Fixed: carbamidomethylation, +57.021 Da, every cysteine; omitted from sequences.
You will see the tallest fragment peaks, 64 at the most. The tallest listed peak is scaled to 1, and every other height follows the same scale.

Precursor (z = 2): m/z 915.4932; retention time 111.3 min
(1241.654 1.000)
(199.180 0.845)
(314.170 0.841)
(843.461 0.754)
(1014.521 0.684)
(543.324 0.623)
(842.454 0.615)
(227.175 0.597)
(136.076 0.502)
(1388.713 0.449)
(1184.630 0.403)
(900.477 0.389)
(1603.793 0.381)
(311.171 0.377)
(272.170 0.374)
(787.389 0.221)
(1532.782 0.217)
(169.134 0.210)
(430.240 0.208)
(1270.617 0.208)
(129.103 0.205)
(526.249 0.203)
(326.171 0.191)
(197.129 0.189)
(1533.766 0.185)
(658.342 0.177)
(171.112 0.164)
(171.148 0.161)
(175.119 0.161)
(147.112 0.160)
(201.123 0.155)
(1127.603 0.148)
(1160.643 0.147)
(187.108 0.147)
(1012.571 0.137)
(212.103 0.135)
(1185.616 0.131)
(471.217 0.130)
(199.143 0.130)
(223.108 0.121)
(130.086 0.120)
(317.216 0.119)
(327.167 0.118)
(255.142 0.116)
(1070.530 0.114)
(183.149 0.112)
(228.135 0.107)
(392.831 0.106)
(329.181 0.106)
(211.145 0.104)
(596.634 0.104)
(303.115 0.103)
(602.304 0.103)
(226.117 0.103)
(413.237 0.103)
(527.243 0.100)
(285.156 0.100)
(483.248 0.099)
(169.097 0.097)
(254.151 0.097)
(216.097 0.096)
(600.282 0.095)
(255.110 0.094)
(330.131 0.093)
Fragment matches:
  169.097 AP internal
  171.112 GI internal
  175.119 y1
  199.180 a2
  201.123 IS internal
  216.097 AGS internal
  227.175 b2
  228.135 IN internal
  255.142 y2-NH3
  272.170 y2
  285.156 GIN internal
  329.181 LAGS internal
  430.240 y4
  543.324 y5
  658.342 y6
  787.389 y7
  900.477 y8
  1014.521 y9
  1127.603 y10
  1184.630 y11
  1185.616 y11 isotope
  1241.654 y12
  1270.617 b13-NH3
  1388.713 y13
  1532.782 y15
  1533.766 y15 isotope
  1603.793 y16
Likeliest peptide: LLAGSFGGINLEDISAPR
P(correct): 0.99
Modifications: none | Monoisotopic mass: 1828.9683 Da | Mass error: +1.9 ppm | Backbone bonds with an ion: 14 of 17 | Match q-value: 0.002 | Peptide ends: one end was not made by the enzyme | Order taken from the database: G4-S5, S15-A16

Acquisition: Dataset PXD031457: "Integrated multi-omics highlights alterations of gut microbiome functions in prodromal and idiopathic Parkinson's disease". Multi-omics study (metagenomics, metatranscriptomics, metabolomics and metaproteomics) of fecal microbiomes from people with Parkinson's disease, people with idiopathic REM sleep behaviour disorder (a prodrome of Parkinson's disease) and healthy controls. These runs are label-free metaproteomics of stool samples, aimed at functional differences of the gut microbiome between the groups. Conditions of this sample: organism: human gut metagenome; material: feces. The digestion used trypsin. The mass spectrometer used for acquisition was Q Exactive HF.